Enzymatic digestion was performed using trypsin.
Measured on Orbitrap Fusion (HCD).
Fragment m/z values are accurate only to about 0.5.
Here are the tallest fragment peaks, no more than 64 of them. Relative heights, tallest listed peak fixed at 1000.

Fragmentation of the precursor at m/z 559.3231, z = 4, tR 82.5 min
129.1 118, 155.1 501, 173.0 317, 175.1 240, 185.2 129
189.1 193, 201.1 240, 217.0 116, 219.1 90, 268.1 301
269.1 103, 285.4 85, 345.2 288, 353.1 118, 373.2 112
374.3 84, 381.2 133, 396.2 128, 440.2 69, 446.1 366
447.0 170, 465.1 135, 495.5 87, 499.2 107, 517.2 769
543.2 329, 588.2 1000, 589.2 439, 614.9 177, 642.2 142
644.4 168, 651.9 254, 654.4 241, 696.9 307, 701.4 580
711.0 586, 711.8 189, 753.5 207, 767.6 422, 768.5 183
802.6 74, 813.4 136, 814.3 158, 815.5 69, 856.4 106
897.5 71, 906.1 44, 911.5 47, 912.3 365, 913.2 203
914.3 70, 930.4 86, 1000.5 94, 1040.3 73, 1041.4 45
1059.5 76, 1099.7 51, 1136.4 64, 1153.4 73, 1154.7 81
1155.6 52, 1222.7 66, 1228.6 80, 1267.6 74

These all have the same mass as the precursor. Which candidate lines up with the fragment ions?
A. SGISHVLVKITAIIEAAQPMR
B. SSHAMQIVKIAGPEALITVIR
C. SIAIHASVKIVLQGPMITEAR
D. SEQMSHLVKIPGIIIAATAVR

Answer: D
Looking at matched b and y ions, we get 5 for A, 3 for B, 5 for C and 17 for D.

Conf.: confident, 99%
Fragment annotation: 175.1 (y1); 345.2 (y3); 446.1 (y4); 517.2 (y5); 588.2 (y6); 701.4 (y7); 217.0 (b2); 813.4 (b7); 912.3 (b8); 1153.4 (b10); 654.4 (b12++); 711.0 (b13++); 767.6 (b14++); 499.2 (y5-H2O); 1000.5 (y19-H2O++); 173.0 (y3++ or b3++); 589.2 (y6 M+1); 913.2 (b8 M+1)